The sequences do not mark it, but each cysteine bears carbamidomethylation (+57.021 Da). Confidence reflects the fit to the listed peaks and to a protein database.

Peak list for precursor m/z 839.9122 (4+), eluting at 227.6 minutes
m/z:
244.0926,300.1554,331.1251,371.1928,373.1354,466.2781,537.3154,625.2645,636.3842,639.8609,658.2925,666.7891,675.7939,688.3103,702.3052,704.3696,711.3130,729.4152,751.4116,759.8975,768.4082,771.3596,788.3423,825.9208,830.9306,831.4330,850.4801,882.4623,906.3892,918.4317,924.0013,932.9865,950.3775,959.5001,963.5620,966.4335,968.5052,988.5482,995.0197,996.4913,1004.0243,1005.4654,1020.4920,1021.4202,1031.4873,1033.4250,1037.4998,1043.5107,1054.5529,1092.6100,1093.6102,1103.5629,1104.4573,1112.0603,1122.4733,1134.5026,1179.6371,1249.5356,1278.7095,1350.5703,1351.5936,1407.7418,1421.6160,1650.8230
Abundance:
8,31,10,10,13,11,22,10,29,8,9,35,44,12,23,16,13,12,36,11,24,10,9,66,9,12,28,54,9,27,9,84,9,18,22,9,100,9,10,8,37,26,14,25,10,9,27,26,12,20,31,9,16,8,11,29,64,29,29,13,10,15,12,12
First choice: DIAAERDFSEDTAATIDQEVSELVDVAYKR
Confidence in the match: high
Mods: none
Formula: C143H226N38O55
Monoisotopic mass: 3355.6056 Da
Precursor error: +4.2 ppm
Intensity explained: 79%
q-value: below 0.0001
Measured neutral mass: 3355.620 Da
Residues whose order the peaks leave open: D1-I2, E5-D7, Y28-R30
Marked peaks:
244.0926,DQ internal
300.1554,b3
371.1928,b4
373.1354,DQE internal
466.2781,y3
537.3154,y4
625.2645,b11++
636.3842,y5
639.8609,y11++
666.7891,b12-H2O++
675.7939,b12++
702.3052,b13-H2O++
711.3130,b13++
751.4116,y6
759.8975,y13-NH3++
768.4082,y13++
771.3596,b7
788.3423,b15-H2O++
825.9208,y14++
850.4801,y7
882.4623,y15++
918.4317,b8
932.9865,y16++
959.5001,y17-H2O++
963.5620,y8
966.4335,b18-H2O++
968.5052,y17++
995.0197,y18-H2O++
1004.0243,y18++
1005.4654,b9
1043.5107,y28+++
1054.5529,y19++
1092.6100,y9
1112.0603,y20++
1134.5026,b10
1179.6371,y10
1249.5356,b11
1278.7095,y11
1350.5703,b12
1407.7418,y12
1421.6160,b13
1650.8230,y14

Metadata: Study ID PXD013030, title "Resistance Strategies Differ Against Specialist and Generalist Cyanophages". Proteins were cut into peptides with trypsin. The measurements used Q Exactive as the mass spectrometer and HCD for fragmentation.